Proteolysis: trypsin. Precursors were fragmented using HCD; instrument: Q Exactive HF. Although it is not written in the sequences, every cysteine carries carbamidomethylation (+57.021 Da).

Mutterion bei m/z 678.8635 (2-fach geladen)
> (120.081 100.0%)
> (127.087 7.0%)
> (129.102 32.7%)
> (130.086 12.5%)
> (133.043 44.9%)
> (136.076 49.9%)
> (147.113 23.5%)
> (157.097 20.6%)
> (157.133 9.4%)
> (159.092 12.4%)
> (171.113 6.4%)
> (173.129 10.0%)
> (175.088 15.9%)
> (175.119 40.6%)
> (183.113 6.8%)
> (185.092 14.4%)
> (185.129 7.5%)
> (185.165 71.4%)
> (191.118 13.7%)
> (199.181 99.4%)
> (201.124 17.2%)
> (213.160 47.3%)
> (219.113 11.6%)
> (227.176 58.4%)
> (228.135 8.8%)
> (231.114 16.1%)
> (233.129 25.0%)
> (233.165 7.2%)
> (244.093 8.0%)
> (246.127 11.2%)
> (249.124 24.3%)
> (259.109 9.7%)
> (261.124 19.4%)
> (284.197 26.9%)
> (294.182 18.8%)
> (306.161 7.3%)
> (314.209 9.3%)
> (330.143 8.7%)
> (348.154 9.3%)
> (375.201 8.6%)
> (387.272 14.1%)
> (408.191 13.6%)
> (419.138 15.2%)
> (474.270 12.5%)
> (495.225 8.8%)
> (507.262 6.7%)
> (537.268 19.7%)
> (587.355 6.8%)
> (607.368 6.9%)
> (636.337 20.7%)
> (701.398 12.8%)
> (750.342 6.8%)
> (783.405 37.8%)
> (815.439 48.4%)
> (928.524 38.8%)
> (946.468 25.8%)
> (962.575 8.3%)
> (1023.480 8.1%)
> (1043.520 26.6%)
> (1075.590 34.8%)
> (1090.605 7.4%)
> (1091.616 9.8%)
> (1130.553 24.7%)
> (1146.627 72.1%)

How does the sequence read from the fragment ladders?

Precursor neutral mass is 1355.712 Da (m/z 678.8635, charge state 2+).

y series, read from the C-terminus, starting from water plus a proton (19.018):
y1 147.113: +128.095 = K
y2 294.182: +147.069 = F
y4 537.268: +243.086 = a gap that fits D + Q, or E + N, or G + W (order open)
y5 636.337: +99.069 = V
y6 783.405: +147.068 = F
y7 946.468: +163.063 = Y
y8 1043.520: +97.052 = P
y9 1130.553: +87.033 = S
Delta mass, final y ion to intact peptide (MH+): 226.17 = a mass that would fit L/I + L/I

b ions read from the N-terminal end; the starting point is a proton (1.007):
b2 227.176: +226.169 = a mass that would fit L/I + L/I
b3 314.209: +87.033 = S

Together the steps give [226.169 Da]SPYFV[243.086 Da]FK, with each open stretch written as its mass.

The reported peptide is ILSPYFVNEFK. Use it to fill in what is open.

226.169 = IL (calculated 226.168)
243.086 = NE (calculated 243.086)
The peptide's calculated mass is 1355.713 Da.

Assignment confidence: 0.99
Labelled peaks: {"imm. F": 120.081, "y1-18": 129.102, "y1-17": 130.086, "imm. Y": 136.076, "y1": 147.113, "a2": 199.181, "b2": 227.176, "y2": 294.182, "b3": 314.209, "internal SPY-18": 330.143, "internal SPY": 348.154, "internal PYF": 408.191, "internal SPYF": 495.225, "internal PYFV": 507.262, "y4": 537.268, "y5": 636.337, "internal PYFVNE": 750.342, "y6": 783.405, "y7": 946.468, "y8": 1043.520, "y9": 1130.553}